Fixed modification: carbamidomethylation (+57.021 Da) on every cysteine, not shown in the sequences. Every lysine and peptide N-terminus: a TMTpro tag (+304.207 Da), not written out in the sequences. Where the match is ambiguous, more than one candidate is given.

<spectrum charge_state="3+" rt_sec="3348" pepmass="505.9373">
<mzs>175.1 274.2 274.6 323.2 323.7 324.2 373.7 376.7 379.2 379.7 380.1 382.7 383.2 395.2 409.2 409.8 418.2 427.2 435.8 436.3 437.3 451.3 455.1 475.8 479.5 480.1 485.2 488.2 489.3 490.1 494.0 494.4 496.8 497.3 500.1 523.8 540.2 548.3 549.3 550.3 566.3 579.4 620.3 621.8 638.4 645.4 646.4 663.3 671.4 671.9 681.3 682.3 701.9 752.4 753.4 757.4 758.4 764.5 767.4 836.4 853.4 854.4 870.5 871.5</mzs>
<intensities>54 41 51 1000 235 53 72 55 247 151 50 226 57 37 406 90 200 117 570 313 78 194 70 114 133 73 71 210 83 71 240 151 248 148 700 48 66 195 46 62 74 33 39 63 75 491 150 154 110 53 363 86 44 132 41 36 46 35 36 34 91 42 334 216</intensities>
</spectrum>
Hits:
  SGTLTADEYVR | confident
Modifications: only the fixed ones
Calculated monoisotopic mass: 1514.7901 Da
Mass error: -0.0 ppm
Matched intensity: 40%
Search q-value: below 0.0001
Protein match: Calcium binding protein (KY5_7596, A0A291QMA9)
Taxon: Streptomyces formicae
Residues whose order the peaks leave open: S1-T3
Peak identities: y_1 175.1, y_2 274.2, y_4 566.3, y_5 681.3, y_6 752.4, y_6^2 376.7, y_7 853.4, y_7^2 427.2, b_3 550.3, b_4 663.3, b_5 764.5, b_5^2 382.7, b_7^2 475.8, b_8^2 540.2, b_9^2 621.8, b_10^2 671.4, b_4-H2O 645.4, b_6-H2O^2 409.2, b_6^2 or y_7-H2O^2 418.2, prec-H2O^3 500.1, b_4-H2O 13C 646.4, y_5 13C 682.3, y_6 13C 753.4, y_7 13C 854.4

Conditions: Origin (species): Streptomyces formicae. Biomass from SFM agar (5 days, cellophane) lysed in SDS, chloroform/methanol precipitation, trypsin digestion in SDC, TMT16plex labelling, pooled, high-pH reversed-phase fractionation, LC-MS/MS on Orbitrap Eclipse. Recorded for this sample: material: whole-cell biomass; medium: SFM agar; time: 5 days growth. Proteins were cut into peptides with trypsin. Instrument and fragmentation method: Orbitrap Eclipse, CID. Low-resolution MS/MS; allow 0.5 m/z on fragment masses.